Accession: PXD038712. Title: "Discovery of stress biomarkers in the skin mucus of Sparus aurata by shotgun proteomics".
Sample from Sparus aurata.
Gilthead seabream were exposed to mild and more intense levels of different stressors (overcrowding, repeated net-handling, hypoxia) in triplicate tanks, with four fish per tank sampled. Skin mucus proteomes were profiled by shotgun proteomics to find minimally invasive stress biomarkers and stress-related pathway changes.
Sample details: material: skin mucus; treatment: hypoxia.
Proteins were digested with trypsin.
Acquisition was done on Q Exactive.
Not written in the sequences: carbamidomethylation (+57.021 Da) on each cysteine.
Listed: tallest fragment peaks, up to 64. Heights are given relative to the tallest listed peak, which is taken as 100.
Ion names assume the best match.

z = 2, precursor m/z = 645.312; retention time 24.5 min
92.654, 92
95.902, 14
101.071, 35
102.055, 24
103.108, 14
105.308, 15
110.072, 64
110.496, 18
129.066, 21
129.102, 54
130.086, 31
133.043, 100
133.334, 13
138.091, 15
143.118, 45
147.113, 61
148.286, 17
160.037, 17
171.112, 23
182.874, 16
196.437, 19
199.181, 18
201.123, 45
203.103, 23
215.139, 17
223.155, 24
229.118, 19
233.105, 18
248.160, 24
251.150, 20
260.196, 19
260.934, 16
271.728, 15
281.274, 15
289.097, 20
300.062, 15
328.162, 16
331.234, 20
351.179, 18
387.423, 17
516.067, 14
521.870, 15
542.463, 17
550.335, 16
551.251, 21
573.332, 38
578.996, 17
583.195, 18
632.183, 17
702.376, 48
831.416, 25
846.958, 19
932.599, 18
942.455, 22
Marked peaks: 147.113 y1 +K; 260.196 y2 +I; 331.234 y3 +A; 573.332 y6 +GGQ; 702.376 y7 +E; 831.416 y8 +E; 171.112 b2 +GI; 129.102 y1-H2O; 130.086 y1-NH3; 942.455 y9-NH3; 551.251 y10-H2O++; 143.118 a2; 101.071 imm Q; 102.055 imm E; 133.043 imm C(cam)
Interpretation: GICQEEGGQAIK
Confidence: high
Competing matches: none
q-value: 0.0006
Protein: Tyrosine-protein kinase (JAK1, A0A671VX46)
Order not shown by the fragments: G1-I2, C3-Q4, G7-Q9